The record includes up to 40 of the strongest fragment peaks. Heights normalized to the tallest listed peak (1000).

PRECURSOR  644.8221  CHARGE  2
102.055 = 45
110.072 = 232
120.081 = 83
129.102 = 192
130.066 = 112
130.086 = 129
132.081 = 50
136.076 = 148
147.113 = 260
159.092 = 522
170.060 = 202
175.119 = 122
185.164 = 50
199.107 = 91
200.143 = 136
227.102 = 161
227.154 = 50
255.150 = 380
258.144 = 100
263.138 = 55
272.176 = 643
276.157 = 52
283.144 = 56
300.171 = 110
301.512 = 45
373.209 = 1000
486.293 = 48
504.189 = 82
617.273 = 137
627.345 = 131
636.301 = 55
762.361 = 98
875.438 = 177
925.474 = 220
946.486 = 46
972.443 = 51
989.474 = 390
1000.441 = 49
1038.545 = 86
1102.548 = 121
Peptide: WLNNM(ox)QIPEK [secure, 99%]
Modified residues: oxidation on M5; Elemental formula: C57H89N15O17S; Calculated mass: 1287.6282 Da; Precursor mass error: +1.2 ppm; Intensity explained: 64%; Bond coverage: 6 of 9; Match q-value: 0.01
Assigned peaks:
ion	m/z
imm. E	102.055
y_1-H2O	129.102
y_1-NH3	130.086
y_1	147.113
imm. W	159.092
PE-CO internal	199.107
PE internal	227.102
y_2-H2O	258.144
a_2	272.176
y_2	276.157
b_2	300.171
y_3	373.209
y_4	486.293
NNM(ox)Q internal	504.189
y_7	875.438
y_8-CH4SO	925.474
y_8-NH3	972.443
y_8	989.474

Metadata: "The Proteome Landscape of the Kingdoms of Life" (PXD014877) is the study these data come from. Recorded for this sample: organism: Gallus gallus; fraction: high-pH fraction 7. Proteolytic enzyme: trypsin. The instrument in this experiment was Q Exactive; ions were fragmented by HCD.